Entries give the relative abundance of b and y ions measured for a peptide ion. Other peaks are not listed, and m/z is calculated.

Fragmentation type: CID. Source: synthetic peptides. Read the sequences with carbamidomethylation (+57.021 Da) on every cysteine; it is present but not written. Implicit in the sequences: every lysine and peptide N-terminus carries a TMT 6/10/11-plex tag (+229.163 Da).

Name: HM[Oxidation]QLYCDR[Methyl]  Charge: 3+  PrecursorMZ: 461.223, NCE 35
184.118 , 1 b1^2
189.135 , 11 y1
257.636 , 10 b2^2
304.162 , 4 y2
314.131 , 9 y4^2
321.665 , 100 b3^2
367.229 , 42 b1
370.673 , 5 y5^2
378.207 , 71 b4^2
434.703 , 25 y6^2
464.192 , 3 y3
508.220 , 33 y7^2
514.265 , 12 b2
597.268 , 9 b7^2
627.255 , 93 y4
642.323 , 8 b3
740.340 , 21 y5
755.407 , 5 b4
868.398 , 5 y6

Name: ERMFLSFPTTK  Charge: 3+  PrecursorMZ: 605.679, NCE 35
258.161 , 3 b2^2
338.216 , 26 y4^2
359.213 , 3 b1
376.276 , 43 y1
397.215 , 3 b4^2
411.750 , 3 y5^2
453.757 , 5 b5^2
477.323 , 40 y2
497.273 , 43 b6^2
511.808 , 2 y7^2
515.314 , 3 b2
570.807 , 88 b7^2
578.371 , 47 y3
585.342 , 29 y8^2
619.334 , 7 b8^2
650.862 , 2 y9^2
669.858 , 34 b9^2
675.424 , 100 y4
720.381 , 16 b10^2
728.913 , 16 y10^2
793.423 , 19 b4
822.492 , 19 y5
906.507 , 7 b5
909.524 , 5 y6
993.539 , 14 b6
1140.607 , 26 b7

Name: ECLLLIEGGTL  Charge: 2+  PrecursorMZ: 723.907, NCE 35
233.150 , 2 y2
347.193 , 4 y4
476.235 , 62 y5
589.319 , 16 y6
632.328 , 2 b3
702.403 , 16 y7
745.412 , 11 b4
858.496 , 25 b5
971.580 , 100 b6
1100.622 , 18 b7
1157.644 , 4 b8
1214.665 , 5 b9

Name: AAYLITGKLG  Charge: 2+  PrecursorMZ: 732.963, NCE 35
301.207 , 44 b1
372.244 , 59 b2
535.308 , 79 b3
546.381 , 13 y3
547.345 , 10 y8^2
603.403 , 72 y4
648.392 , 79 b4
704.450 , 100 y5
761.476 , 36 b5
817.534 , 72 y6
862.524 , 21 b6
919.545 , 5 b7
930.619 , 33 y7
1093.682 , 18 y8
1164.719 , 10 y9

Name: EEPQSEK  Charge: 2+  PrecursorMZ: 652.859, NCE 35
359.213 , 25 b1
360.708 , 3 y4^2
376.276 , 22 y1
488.255 , 77 b2
505.318 , 6 y2
585.308 , 3 b3
592.350 , 14 y3
713.367 , 7 b4
720.409 , 4 y4
800.399 , 5 b5
817.462 , 100 y5
929.441 , 20 b6
946.504 , 17 y6

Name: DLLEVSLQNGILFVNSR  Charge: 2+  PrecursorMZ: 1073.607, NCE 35
345.197 , 31 b1
376.194 , 28 y3
453.264 , 1 y8^2
458.281 , 30 b2
475.262 , 10 y4
510.285 , 2 y9^2
571.365 , 44 b3
574.315 , 2 y10^2
622.331 , 23 y5
630.857 , 2 y11^2
674.373 , 3 y12^2
700.408 , 100 b4
735.415 , 28 y6
788.428 , 5 y14^2
799.476 , 70 b5
848.499 , 9 y7
886.508 , 40 b6
901.512 , 8 y16^2
905.520 , 51 y8
999.592 , 23 b7
1019.563 , 44 y9
1127.651 , 25 b8
1147.622 , 35 y10
1241.694 , 19 b9
1260.706 , 27 y11
1298.715 , 14 b10
1347.738 , 84 y12
1411.799 , 24 b11
1446.806 , 49 y13
1524.883 , 16 b12
1575.849 , 31 y14
1671.952 , 9 b13
1688.933 , 16 y15
1771.020 , 10 b14
1802.017 , 19 y16
1885.063 , 1 b15
1972.095 , 8 b16